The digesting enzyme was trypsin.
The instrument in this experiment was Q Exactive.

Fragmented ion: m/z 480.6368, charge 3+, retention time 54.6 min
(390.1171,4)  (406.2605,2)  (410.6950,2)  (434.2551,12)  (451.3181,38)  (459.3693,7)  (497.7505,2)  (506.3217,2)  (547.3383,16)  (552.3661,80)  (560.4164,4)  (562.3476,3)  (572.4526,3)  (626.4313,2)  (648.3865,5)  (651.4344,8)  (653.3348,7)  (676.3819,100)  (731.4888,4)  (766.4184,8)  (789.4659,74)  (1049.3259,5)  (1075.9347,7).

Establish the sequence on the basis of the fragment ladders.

The precursor at m/z 480.6368, charge 3+, has a neutral mass of 1438.889 Da.

Series: y; read from: C-terminus; start: water plus a proton (19.018):
y1 451.3181: +432.3003 = K(+304.21)
y2 552.3661: +101.0480 = T
y3 651.4344: +99.0683 = V
Interval from the last y ion to the full peptide (MH+): 788.46 = a stretch of undetermined residues

b series, N-terminal end first, starting from the mass of a proton (1.007):
b1 434.2551: +433.2478 = E with the terminal +304.21
b2 547.3383: +113.0832 = L/I
b3 676.3819: +129.0436 = E
b4 789.4659: +113.0840 = L/I
The gap from the last b ion to the whole peptide (MH+, less water) is 632.42, which corresponds to a stretch of undetermined residues

We match the spectrum to [+304.2071]-ELELVTK[+304.2071], calculated mass 1438.889 Da. Caveat: nothing in these steps tells L from I.

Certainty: 0.99
Annotated peaks: 451.32: y1 +K[+304.2071]; 552.37: y2 +T; 651.43: y3 +V; 434.26: b1 +[+304.2071]-E; 547.34: b2 +L; 676.38: b3 +E; 789.47: b4 +L; 406.26: a1; 648.39: a3